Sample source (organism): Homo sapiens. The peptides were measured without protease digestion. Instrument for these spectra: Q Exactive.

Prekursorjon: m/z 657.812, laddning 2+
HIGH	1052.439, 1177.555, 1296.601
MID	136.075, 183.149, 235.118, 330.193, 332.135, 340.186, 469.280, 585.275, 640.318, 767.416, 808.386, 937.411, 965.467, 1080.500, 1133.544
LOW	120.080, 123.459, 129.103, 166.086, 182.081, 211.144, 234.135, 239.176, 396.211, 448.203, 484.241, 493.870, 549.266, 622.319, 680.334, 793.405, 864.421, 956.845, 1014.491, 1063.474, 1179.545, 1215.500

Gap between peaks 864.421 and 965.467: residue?
The residue mass of threonine (T) is 101.048, which matches the gap of 101.046.

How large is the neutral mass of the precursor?
A neutral mass of 1313.609 Da follows from (m/z − 1.00728) × 2.

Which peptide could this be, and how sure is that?
* HPDTSYYIRY 99%

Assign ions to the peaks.
136.08 [Y immonium]; 182.08 [y1]; 235.12 [b2]; 332.14 [b3-H2O]; 864.42 [y6]; 965.47 [y7]; 1063.47 [y8-NH3]; 1080.50 [y8]; 1133.54 [b9]; 1177.56 [y9]